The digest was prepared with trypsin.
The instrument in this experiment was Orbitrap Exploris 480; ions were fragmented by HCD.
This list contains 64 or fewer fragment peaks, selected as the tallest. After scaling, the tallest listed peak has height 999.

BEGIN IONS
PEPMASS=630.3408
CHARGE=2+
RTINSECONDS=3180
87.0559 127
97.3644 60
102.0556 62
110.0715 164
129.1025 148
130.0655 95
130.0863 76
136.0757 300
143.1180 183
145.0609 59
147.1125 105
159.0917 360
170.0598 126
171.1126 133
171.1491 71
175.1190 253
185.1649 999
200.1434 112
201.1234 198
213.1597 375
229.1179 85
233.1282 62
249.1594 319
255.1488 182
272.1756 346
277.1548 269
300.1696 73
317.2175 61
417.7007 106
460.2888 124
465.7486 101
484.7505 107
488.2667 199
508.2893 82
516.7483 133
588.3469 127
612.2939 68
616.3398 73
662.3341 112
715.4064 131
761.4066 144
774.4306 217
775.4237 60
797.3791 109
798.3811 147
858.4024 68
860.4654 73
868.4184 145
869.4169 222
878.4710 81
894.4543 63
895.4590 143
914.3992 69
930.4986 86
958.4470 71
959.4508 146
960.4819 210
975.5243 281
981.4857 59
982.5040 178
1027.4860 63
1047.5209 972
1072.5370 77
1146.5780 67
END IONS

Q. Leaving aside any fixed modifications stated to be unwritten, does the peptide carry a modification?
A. None.

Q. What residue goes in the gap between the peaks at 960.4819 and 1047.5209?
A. Measured gap 87.0390 versus residue mass 87.0320: a match to serine (S).

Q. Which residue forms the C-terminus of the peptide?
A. R = arginine.

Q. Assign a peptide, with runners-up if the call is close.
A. LVSGEWQSVVR, confident, 99%

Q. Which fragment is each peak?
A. 175.1190 -> y1 +R; 460.2888 -> y4 +SVV; 588.3469 -> y5 +Q; 774.4306 -> y6 +W; 960.4819 -> y8 +GE; 1047.5209 -> y9 +S; 213.1597 -> b2 +LV; 869.4169 -> b8-H2O; 185.1649 -> a2; 102.0556 -> imm. E; 159.0917 -> imm. W

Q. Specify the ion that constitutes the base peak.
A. m/z 185.1649 is due to a2, that is, the first 2 residues (LV), charge 1+, minus CO.

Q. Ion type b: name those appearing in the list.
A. b2.

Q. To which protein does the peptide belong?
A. Arginine--tRNA ligase (argS, A1B373), residues 94 to 104.